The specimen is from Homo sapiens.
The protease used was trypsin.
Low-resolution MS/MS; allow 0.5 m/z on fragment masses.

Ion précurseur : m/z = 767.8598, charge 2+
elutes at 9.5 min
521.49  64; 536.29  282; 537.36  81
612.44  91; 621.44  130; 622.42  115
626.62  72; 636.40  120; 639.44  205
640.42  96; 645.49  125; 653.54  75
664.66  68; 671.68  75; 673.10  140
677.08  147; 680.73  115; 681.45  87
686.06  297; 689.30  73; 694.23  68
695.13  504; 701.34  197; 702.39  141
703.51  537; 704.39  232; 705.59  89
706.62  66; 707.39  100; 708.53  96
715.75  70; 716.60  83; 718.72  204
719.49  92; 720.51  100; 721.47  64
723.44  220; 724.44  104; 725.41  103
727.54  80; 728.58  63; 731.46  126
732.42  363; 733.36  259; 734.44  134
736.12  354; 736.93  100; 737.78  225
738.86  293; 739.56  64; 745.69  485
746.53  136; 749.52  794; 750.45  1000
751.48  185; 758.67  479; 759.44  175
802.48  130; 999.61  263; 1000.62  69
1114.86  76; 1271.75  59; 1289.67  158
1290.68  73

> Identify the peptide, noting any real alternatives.
(pyro)-QATHDHEKETEVK, 99%

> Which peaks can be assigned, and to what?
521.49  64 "n/a"; 536.29  282 "b5"; 537.36  81 "b5 M+1"
612.44  91 "n/a"; 621.44  130 "n/a"; 622.42  115 "n/a"
626.62  72 "y10++"; 636.40  120 "n/a"; 639.44  205 "n/a"
640.42  96 "n/a"; 645.49  125 "n/a"; 653.54  75 "n/a"
664.66  68 "n/a"; 671.68  75 "n/a"; 673.10  140 "n/a"
677.08  147 "y11++"; 680.73  115 "n/a"; 681.45  87 "n/a"
686.06  297 "n/a"; 689.30  73 "n/a"; 694.23  68 "n/a"
695.13  504 "b12++"; 701.34  197 "n/a"; 702.39  141 "n/a"
703.51  537 "y12-H2O++"; 704.39  232 "n/a"; 705.59  89 "n/a"
706.62  66 "n/a"; 707.39  100 "n/a"; 708.53  96 "n/a"
715.75  70 "n/a"; 716.60  83 "n/a"; 718.72  204 "n/a"
719.49  92 "n/a"; 720.51  100 "n/a"; 721.47  64 "n/a"
723.44  220 "n/a"; 724.44  104 "n/a"; 725.41  103 "n/a"
727.54  80 "n/a"; 728.58  63 "n/a"; 731.46  126 "n/a"
732.42  363 "n/a"; 733.36  259 "n/a"; 734.44  134 "n/a"
736.12  354 "n/a"; 736.93  100 "n/a"; 737.78  225 "n/a"
738.86  293 "n/a"; 739.56  64 "n/a"; 745.69  485 "n/a"
746.53  136 "n/a"; 749.52  794 "n/a"; 750.45  1000 "n/a"
751.48  185 "n/a"; 758.67  479 "parent-H2O++"; 759.44  175 "n/a"
802.48  130 "b7"; 999.61  263 "y8"; 1000.62  69 "y8 M+1"
1114.86  76 "n/a"; 1271.75  59 "b11-H2O"; 1289.67  158 "b11"
1290.68  73 "b11 M+1"

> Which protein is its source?
High mobility group protein 20A (HMG20A, Q9NP66), residues 199 to 211.